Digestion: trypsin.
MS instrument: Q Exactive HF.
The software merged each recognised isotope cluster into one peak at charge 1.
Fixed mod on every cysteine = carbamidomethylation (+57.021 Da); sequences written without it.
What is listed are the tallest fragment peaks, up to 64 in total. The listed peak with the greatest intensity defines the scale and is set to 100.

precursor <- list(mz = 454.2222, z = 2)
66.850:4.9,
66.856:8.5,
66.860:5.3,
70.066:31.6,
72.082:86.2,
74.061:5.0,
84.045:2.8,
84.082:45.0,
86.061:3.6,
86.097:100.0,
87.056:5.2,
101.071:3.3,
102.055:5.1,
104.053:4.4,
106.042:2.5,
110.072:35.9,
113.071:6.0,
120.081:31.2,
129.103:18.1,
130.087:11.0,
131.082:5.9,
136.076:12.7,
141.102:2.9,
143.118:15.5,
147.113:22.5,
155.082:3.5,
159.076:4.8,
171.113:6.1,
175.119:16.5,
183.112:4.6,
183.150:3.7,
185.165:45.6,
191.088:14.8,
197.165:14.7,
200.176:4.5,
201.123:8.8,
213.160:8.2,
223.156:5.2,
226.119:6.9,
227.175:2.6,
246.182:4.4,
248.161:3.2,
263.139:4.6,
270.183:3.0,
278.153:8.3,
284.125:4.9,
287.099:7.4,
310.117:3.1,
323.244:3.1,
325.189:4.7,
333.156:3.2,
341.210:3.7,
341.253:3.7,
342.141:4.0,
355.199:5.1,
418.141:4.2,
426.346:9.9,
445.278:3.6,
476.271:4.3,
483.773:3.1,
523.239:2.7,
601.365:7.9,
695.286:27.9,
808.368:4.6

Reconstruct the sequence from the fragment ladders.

The 2+ precursor at m/z 454.2222 corresponds to a neutral mass of 906.430 Da.

y series (read from the C-terminus; start 19.018, water plus a proton):
y1 147.113: +128.095 = K
y2 278.153: +131.040 = M
y4 523.239: +245.086 = a gap that may be M + N (this step gives no order)
y6 695.286: +172.047 = a gap that may be D + G (this step gives no order)
y7 808.368: +113.082 = L/I
The gap from the last y ion to the whole peptide (MH+) is 99.07, which corresponds to V

b ladder as read from the N-terminus, with a proton (1.007) as the base:
b2 213.160: +212.153 = a gap that may be L/I + V (this step gives no order)
b3 270.183: +57.023 = G

The complement of y 523.239 lies 115.02 from b 270.183: D

Putting the steps together: VLGD[245.086]MK. This is not a full sequence. Leu and Ile weigh the same, so both are written L.

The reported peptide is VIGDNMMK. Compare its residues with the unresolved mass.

245.086 Da is NM, whose residues add up to 245.083.
The peptide's calculated mass is 906.430 Da.

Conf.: high, 99%
Fragment assignments: 72.082 Imm-V, 84.082 Imm-K-NH3, 86.097 Imm-L/I, 87.056 Imm-N, 104.053 Imm-M, 129.103 y1-H2O, 130.087 y1-NH3, 143.118 internal IG-CO, 147.113 y1, 171.113 internal IG, 185.165 a2, 213.160 b2, 270.183 b3, 278.153 y2, 287.099 internal GDN, 418.141 internal GDNM, 523.239 y4, 695.286 y6, 808.368 y7